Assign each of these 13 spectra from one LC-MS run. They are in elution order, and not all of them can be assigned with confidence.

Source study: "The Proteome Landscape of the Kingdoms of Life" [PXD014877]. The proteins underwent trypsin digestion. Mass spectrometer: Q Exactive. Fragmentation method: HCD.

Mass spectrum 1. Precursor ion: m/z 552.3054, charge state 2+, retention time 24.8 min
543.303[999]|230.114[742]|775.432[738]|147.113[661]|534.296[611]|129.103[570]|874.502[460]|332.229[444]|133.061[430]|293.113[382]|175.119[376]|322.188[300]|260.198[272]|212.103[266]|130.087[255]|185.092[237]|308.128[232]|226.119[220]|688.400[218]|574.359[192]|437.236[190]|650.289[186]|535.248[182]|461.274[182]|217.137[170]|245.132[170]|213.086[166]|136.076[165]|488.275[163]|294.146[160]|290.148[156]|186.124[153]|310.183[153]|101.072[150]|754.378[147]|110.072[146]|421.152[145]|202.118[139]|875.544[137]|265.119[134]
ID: QTVSNLEK[+57.0215]K
Confidence: moderate, 75%
Peak annotations:
precursor-H2O^2+: 543.303
b2: 230.114
y6: 775.432
y1: 147.113
y1-H2O: 129.103
y7: 874.502
y2: 332.229
b2-H2O: 212.103
y1-NH3: 130.087
y5: 688.400
y4: 574.359
y3: 461.274
b2-NH3: 213.086
y8^2+: 488.275
a1: 101.072
b7-H2O: 754.378
a2: 202.118

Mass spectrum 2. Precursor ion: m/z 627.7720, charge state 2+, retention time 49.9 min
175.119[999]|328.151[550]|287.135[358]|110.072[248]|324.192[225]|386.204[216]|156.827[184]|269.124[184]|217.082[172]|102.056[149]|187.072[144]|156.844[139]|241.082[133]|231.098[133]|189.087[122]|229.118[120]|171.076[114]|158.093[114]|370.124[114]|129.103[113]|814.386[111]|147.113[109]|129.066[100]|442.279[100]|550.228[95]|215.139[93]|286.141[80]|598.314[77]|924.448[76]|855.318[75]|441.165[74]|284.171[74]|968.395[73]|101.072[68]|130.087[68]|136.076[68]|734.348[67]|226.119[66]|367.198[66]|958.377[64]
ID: EEE[-18.0106]ASEWQHK
Confidence: very low, 30%
Competing matches: EE[-18.0106]EASEWQHK (very low, 25%); E[-18.0106]EEASEWQHK (very low, 25%)
The fragments leave the site open.
Protein: Radixin (RDX, Q9PU45)
Position in protein: 439-448
Peak annotations (top candidate):
imm. H: 110.072
a1: 102.056
b2-H2O: 241.082
a2: 231.098
b3: 370.124
y1-H2O: 129.103
y6: 814.386
y1: 147.113
y4: 598.314
b4: 441.165
y2: 284.171
imm. Q: 101.072
y1-NH3: 130.087

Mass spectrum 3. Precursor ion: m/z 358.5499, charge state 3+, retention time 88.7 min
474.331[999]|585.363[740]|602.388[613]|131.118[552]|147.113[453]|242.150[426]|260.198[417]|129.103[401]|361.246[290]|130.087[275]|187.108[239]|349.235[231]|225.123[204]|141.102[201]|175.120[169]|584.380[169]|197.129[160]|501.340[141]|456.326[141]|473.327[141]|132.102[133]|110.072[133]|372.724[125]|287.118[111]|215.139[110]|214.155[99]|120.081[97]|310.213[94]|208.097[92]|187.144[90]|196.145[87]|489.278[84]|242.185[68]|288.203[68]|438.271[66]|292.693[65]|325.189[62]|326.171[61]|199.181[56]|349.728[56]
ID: KYGLK[+57.0215]PPTL
Confidence: very low, 30%
Peak annotations:
y1: 132.102
b6^2+: 372.724
y2-H2O: 215.139

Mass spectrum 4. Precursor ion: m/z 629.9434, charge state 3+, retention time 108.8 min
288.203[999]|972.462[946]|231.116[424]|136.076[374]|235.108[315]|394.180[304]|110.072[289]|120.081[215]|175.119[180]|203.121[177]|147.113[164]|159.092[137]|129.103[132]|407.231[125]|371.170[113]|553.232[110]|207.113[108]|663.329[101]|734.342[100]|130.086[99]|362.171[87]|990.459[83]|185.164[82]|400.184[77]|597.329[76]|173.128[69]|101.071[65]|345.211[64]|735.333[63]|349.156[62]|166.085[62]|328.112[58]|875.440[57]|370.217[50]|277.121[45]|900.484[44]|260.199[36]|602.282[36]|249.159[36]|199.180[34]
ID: HMFHVAWEDPDDPYK as its M+1 isotope
Confidence: moderate, 70%
Peak annotations:
imm. Y: 136.076
imm. H: 110.072
imm. F: 120.081
y1: 147.113
imm. W: 159.092
y1-H2O: 129.103
y3: 407.231
b4: 553.232
y6: 734.342
y1-NH3: 130.086
b6^2+: 362.171
DPD internal: 328.112
b4^2+: 277.121

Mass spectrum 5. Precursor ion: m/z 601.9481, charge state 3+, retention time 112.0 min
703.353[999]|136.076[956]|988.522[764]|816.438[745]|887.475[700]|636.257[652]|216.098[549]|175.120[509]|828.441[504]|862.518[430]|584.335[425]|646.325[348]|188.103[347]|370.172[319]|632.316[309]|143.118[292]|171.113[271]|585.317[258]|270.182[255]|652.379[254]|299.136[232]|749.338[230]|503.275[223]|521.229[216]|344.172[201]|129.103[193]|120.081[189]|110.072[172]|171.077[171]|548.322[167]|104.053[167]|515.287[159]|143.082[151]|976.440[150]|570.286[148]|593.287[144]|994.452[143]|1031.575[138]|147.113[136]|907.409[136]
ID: KGTDIMYSGTIDC[+57.0215]WR as its M+1 isotope
Confidence: very high, 99%
PTMs: carbamidomethylation on C13
Calculated monoisotopic mass: 1801.8127 Da
Explained intensity: 29%
Protein: ADP/ATP translocase (SLC25A5, A0A8V0YK37)
Position in protein: 309-323
Peak annotations:
imm. Y: 136.076
y4: 636.257
y1: 175.120
b6: 646.325
y5: 749.338
y3: 521.229
y2-NH3: 344.172
imm. M: 104.053
b5: 515.287
y8-H2O: 976.440
y8: 994.452
y7: 907.409

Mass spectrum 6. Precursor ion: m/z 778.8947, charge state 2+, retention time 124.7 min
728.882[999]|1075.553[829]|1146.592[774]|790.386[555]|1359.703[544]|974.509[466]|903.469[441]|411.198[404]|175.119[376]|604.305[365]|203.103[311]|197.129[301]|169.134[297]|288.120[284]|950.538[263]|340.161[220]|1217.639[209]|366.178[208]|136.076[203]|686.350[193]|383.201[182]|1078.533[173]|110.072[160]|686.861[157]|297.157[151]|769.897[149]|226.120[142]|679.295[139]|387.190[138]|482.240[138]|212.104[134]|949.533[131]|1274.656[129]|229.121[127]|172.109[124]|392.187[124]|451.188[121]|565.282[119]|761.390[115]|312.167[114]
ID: AGGPGAATALWSEVNR
Confidence: very high, 99%
PTMs: none
Calculated monoisotopic mass: 1555.7743 Da
Explained intensity: 55%
Specificity: one end was not made by the enzyme
Peak annotations:
y9: 1075.553
y10: 1146.592
y6: 790.386
y8: 974.509
y7: 903.469
b6: 411.198
y1: 175.119
y5: 604.305
b5: 340.161
y11: 1217.639
y13^2+: 686.350
PGAA internal: 297.157
precursor-H2O^2+: 769.897
PGA internal: 226.120
b7: 482.240
GGP internal: 212.104
y12: 1274.656
EV internal: 229.121
b8-H2O: 565.282
a5: 312.167

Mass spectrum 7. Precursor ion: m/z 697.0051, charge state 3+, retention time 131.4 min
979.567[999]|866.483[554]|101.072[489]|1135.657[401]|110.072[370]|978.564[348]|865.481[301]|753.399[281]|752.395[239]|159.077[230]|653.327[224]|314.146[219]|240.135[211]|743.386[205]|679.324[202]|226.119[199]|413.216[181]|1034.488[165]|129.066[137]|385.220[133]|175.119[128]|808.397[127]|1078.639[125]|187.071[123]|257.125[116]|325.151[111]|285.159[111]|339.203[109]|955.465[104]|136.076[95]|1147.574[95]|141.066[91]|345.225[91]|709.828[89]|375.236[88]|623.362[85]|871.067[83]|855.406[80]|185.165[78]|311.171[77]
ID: GEQSAEPQLIAFHPC[+57.0215]FQK as its M+2 isotope
Confidence: moderate, 80%
Peak annotations:
imm. Q: 101.072
imm. H: 110.072
a2: 159.077
y12^2+: 743.386
y5: 679.324
y8: 1034.488
b2: 187.071
y9: 1147.574

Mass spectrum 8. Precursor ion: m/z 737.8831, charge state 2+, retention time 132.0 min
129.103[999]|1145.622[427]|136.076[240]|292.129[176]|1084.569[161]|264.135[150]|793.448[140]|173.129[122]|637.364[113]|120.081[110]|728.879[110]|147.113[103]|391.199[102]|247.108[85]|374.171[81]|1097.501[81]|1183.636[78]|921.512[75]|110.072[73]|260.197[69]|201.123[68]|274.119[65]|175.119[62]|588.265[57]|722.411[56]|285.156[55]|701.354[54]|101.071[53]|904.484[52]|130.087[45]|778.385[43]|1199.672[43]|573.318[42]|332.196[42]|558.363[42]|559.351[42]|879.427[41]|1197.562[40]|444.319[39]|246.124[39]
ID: QYVYQAYDAILK
Confidence: very high, 99%
PTMs: none
Calculated monoisotopic mass: 1473.7504 Da
Explained intensity: 64%
Protein: AP complex subunit beta (AP1B1, A0A8V0X519)
Position in protein: 946-957
Specificity: one end was not made by the enzyme
Peak annotations:
y1-H2O: 129.103
imm. Y: 136.076
b2: 292.129
y9: 1084.569
a2: 264.135
y7: 793.448
precursor-H2O^2+: 728.879
y1: 147.113
b3: 391.199
b3-NH3: 374.171
y10: 1183.636
y8: 921.512
y2: 260.197
b2-H2O: 274.119
y6: 722.411
a1: 101.071
y8-NH3: 904.484
y1-NH3: 130.087
y5: 559.351
b10-H2O: 1197.562
y4: 444.319

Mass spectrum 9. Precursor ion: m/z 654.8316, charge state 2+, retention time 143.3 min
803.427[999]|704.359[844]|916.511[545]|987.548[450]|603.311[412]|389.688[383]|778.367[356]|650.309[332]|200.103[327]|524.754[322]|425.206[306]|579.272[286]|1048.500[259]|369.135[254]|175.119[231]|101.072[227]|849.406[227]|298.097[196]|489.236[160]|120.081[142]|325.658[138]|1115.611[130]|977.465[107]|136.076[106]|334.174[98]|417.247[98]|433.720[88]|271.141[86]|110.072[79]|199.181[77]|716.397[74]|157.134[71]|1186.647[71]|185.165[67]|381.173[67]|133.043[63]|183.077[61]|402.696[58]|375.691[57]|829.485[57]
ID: FAC[+57.0215]TIADIIER
Confidence: low, 60%
Peak annotations:
y1: 175.119
imm. F: 120.081
y3: 417.247
y6: 716.397
imm. C(cam): 133.043
y7: 829.485

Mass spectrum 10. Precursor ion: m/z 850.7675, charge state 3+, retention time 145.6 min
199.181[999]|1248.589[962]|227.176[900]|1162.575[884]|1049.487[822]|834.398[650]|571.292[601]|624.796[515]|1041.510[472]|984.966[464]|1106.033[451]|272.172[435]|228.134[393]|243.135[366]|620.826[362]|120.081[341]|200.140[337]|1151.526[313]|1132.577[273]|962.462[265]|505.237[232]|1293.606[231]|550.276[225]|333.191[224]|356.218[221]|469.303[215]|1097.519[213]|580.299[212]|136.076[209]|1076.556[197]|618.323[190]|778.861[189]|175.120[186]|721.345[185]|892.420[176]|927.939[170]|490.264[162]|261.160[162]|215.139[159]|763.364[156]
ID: LLLELNAVQH[+57.0215]NPPSGFSADEVSR
Confidence: moderate, 75%
Peak annotations:
a2: 199.181
y12: 1248.589
b2: 227.176
y21^2+: 1162.575
y12^2+: 624.796
y19^2+: 1041.510
y18^2+: 984.966
y20^2+: 1106.033
LN internal: 228.134
LE internal: 243.135
imm. F: 120.081
LN-CO internal: 200.140
y11: 1151.526
LLE internal: 356.218
b4: 469.303
y20-NH3^2+: 1097.519
y14^2+: 778.861
y1: 175.120
y16^2+: 892.420
y17^2+: 927.939
y4: 490.264
LE-CO internal: 215.139
y7: 763.364

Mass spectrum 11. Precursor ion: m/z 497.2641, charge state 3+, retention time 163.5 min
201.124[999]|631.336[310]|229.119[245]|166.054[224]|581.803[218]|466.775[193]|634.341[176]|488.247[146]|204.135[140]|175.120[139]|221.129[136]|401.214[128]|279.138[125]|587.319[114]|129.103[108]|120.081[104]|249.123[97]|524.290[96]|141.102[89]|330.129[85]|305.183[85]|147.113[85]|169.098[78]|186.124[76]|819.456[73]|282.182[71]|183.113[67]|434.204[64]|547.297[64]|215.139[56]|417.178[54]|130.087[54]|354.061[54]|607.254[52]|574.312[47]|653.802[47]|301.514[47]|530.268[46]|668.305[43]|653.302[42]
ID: DLVDDLK[+57.0215]SELTGK
Confidence: moderate, 75%
Peak annotations:
a2: 201.124
y11^2+: 631.336
b2: 229.119
y10^2+: 581.803
y8^2+: 466.775
y6: 634.341
y2: 204.135
y1-H2O: 129.103
y9^2+: 524.290
VDD internal: 330.129
y3: 305.183
y1: 147.113
y2-H2O: 186.124
y7: 819.456
LT internal: 215.139
y1-NH3: 130.087

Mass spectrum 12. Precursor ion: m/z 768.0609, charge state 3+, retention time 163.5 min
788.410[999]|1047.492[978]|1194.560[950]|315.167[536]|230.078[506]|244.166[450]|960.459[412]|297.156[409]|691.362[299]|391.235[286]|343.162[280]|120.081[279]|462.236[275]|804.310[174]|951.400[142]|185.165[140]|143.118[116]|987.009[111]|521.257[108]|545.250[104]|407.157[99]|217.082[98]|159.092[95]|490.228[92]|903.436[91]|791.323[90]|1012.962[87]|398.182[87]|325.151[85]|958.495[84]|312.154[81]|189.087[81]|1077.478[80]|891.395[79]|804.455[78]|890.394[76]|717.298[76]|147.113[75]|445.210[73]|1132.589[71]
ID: DTLGPMQK[+57.0215]ELAEQLGLSTGEK
Confidence: very low, 35%
Peak annotations:
y3-H2O: 315.167
y7: 691.362
y18^2+: 987.009
y5: 521.257
b2: 217.082
y17^2+: 958.495
b3-H2O: 312.154
a2: 189.087
y8: 804.455
y1: 147.113
y11: 1132.589

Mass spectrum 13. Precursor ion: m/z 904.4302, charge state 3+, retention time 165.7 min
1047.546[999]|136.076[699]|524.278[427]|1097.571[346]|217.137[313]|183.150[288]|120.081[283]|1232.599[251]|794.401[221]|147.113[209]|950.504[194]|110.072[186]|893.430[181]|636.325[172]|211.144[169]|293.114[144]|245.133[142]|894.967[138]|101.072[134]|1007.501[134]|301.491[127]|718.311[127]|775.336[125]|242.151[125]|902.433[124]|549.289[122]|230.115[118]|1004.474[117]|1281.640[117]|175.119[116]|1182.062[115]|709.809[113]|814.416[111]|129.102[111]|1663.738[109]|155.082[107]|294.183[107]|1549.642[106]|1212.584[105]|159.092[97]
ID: MLGTC[+57.0215]VSHTAFDDNLPGVGNLSEFK as its M+2 isotope
Confidence: high, 90%
PTMs: carbamidomethylation on C5
Calculated monoisotopic mass: 2708.2574 Da
Explained intensity: 52%
Protein: Centrosomal protein 350 (CEP350, A0A8V0Y6V7)
Position in protein: 884-908
Peak annotations:
y10: 1047.546
y10^2+: 524.278
a2: 217.137
LP-CO internal: 183.150
imm. F: 120.081
y7: 794.401
y1: 147.113
y9: 950.504
imm. H: 110.072
LP internal: 211.144
b2: 245.133
b13^2+: 718.311
b14^2+: 775.336
y1-H2O: 129.102
PG internal: 155.082
y2: 294.183
b14: 1549.642